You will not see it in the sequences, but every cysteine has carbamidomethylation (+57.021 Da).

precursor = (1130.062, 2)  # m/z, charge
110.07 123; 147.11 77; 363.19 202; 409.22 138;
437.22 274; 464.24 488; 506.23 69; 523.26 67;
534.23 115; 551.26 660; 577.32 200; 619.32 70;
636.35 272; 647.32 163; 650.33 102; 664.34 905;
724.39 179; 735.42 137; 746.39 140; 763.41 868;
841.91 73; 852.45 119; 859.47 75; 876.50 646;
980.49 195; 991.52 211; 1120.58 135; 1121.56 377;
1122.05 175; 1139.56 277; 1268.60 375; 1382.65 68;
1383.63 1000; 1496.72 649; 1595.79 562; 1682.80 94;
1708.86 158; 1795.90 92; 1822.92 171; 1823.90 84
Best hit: LGEHNIVIN[Deamidated]EGTEQFITSEK, very high
PTMs: deamidation on N9
Formula: C98H155N25O36
Cleavages seen: 14 of 19
Measured neutral mass: 2258.109 Da
Residues whose order the peaks leave open: L1-E3, G11-E13, S18-E19
Interpreted peaks: 110.07: H immonium, 147.11: y1, 363.19: y3, 409.22: a4, 437.22: b4, 464.24: y4, 523.26: a5, 534.23: b5-NH3, 551.26: b5, 577.32: y5, 636.35: a6, 647.32: b6-NH3, 664.34: b6, 724.39: y6, 735.42: a7, 746.39: b7-NH3, 763.41: b7, 841.91: b15²⁺, 852.45: y7, 859.47: b8-NH3, 876.50: b8, 980.49: y17²⁺, 991.52: b9, 1120.58: b10, 1139.56: y10, 1268.60: y11, 1383.63: y12, 1496.72: y13, 1595.79: y14, 1682.80: b15, 1708.86: y15, 1795.90: b16, 1822.92: y16

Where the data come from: The sample was sourced from Danio rerio. Conditions of this sample: material: gastrointestinal tract. Protease: trypsin. How were the spectra acquired? On Q Exactive HF, using HCD.